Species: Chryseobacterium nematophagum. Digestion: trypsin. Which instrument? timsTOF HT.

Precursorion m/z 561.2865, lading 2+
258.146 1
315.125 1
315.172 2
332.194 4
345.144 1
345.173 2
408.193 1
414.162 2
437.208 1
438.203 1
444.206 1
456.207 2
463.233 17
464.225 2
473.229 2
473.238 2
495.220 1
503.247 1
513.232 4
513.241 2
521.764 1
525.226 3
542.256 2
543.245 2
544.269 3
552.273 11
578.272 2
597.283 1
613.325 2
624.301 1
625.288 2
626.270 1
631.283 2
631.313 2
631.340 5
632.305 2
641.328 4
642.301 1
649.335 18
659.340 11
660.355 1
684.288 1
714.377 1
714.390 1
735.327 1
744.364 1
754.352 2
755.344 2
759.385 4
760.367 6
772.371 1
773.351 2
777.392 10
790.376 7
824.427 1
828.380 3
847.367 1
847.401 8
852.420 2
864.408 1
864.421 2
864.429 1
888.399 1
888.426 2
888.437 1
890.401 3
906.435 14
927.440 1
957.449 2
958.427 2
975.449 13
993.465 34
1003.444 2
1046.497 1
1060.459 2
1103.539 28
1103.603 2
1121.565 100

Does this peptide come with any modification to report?
No, nothing to report.

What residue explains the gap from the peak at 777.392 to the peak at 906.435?
The gap is 129.043, which matches glutamate (E), residue mass 129.043.

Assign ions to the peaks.
258.146 is y2-NH3; 315.172 is y3-NH3; 332.194 is y3; 345.173 is b3; 444.206 is internal EQSV; 456.207 is b4-NH3; 463.233 is y4; 473.238 is b4; 542.256 is b5-H2O; 543.245 is b5-NH3; 552.273 is parent-H2O^2; 631.313 is y6-H2O; 631.340 is a6; 632.305 is y6-NH3; 641.328 is b6-H2O; 642.301 is b6-NH3; 649.335 is y6; 659.340 is b6; 759.385 is y7-H2O; 760.367 is y7-NH3; 772.371 is b7-H2O; 773.351 is b7-NH3; 777.392 is y7; 790.376 is b7; 847.401 is b8; 888.426 is y8-H2O; 906.435 is y8; 957.449 is b9-H2O; 958.427 is b9-NH3; 975.449 is b9; 993.465 is y9; 1121.565 is parent

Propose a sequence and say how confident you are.
* KSEQSVMGQK: 99%

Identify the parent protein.
DUF4292 domain-containing protein (D1631_06485, A0A3M7TG37), residues 86 to 95; it is shared, with other genes numbering 1.

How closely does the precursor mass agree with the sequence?
The calculated m/z equals 561.2846; accordingly, the error equals +3.4 ppm.

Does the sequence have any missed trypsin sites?
Total missed: 1 (after K1).

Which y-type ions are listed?
y3, y4, y6, y7, y8 and y9.